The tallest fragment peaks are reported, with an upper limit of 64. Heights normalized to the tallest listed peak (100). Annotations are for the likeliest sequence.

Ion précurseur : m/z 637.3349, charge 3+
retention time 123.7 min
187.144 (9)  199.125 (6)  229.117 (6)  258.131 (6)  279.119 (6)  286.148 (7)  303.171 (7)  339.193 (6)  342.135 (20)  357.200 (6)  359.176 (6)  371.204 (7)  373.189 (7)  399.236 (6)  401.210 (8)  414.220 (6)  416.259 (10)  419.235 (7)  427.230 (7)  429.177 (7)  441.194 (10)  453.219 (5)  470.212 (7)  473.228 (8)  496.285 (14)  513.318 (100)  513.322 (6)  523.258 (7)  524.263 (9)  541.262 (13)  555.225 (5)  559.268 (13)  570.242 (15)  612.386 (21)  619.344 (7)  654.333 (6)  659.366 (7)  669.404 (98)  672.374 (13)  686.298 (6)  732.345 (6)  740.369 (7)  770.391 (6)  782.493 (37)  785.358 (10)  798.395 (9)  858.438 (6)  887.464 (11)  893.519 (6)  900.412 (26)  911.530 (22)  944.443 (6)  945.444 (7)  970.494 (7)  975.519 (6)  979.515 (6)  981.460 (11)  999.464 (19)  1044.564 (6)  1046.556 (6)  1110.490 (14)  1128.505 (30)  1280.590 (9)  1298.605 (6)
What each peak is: 416.259 = y3, 513.318 = y4, 612.386 = y5, 669.404 = y6, 782.493 = y7, 911.530 = y8, 401.210 = b4, 559.268 = b6, 785.358 = b8, 900.412 = b9, 999.464 = b10, 1128.505 = b11, 1298.605 = b13, 286.148 = y2-NH3, 399.236 = y3-NH3, 496.285 = y4-NH3, 893.519 = y8-H2O, 541.262 = b6-H2O, 981.460 = b10-H2O, 1110.490 = b11-H2O, 1280.590 = b13-H2O, 187.144 = a2, 229.117 = internal VE, 441.194 = internal PEDV, 570.242 = internal PEDVE
Ranked matches:
  TLGEASPEDVELGVPIQR, probability 99%
PTMs: none
Chemical formula: C82H136N22O30
Explained intensity: 65%
Backbone bonds with an ion: 10 of 17
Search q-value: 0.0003
Neutral mass: 1908.983 Da
Residues whose order the peaks leave open: T1-E4, A5-S6, P7-E8, I16-R18

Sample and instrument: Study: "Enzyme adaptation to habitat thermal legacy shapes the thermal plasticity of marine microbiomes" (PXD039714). Native proteomes of marine sediment microbial communities from sites along a latitudinal temperature gradient were analysed by shotgun proteomics. The study asks whether enzyme thermal adaptation to habitat temperature (mean annual temperature and variability) explains microbiome thermal plasticity. Protease used: trypsin. Measurements were performed with TripleTOF 5600 as the instrument.